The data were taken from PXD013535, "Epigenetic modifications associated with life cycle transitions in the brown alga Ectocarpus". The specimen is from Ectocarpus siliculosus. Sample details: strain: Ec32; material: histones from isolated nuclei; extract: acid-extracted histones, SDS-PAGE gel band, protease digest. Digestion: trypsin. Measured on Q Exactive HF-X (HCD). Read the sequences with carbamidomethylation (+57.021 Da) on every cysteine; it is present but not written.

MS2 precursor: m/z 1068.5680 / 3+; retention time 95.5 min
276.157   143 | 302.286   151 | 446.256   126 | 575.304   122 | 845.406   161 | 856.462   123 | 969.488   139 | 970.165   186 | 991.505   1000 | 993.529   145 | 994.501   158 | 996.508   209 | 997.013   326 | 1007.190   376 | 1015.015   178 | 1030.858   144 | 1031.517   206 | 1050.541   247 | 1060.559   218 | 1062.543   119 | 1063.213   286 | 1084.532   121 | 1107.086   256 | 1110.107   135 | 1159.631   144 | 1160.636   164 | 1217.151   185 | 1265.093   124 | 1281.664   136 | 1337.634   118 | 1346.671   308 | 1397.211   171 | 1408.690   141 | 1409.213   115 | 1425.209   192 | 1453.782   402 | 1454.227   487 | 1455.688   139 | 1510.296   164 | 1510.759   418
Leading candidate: IALGGTEEDVVKGGRDLFELLPTAFEGIEK - probable, 90%
Mass error: +1.9 ppm; Explained intensity: 52%; Backbone bonds with an ion: 15 of 29; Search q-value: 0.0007; Source protein: Acetohydroxy-acid reductoisomerase (Esi_0021_0135, D7FQZ4); Protein positions: 78-107; Species: Ectocarpus siliculosus
Interpreted peaks:
ion	m/z
y2	276.157
y4	446.256
y5	575.304
y27 3+	969.488
y9	991.505
y18 2+	996.508
y18 2+ isotope	997.013
y28 3+	1007.190
y29 3+	1030.858
b20 2+	1050.541
y19 2+	1060.559
parent-H2O 3+	1062.543
b11	1084.532
b21 2+	1107.086
y20 2+	1110.107
y21 2+	1159.631
y22 2+	1217.151
y23 2+	1281.664
y26 2+	1425.209
y28 2+	1510.296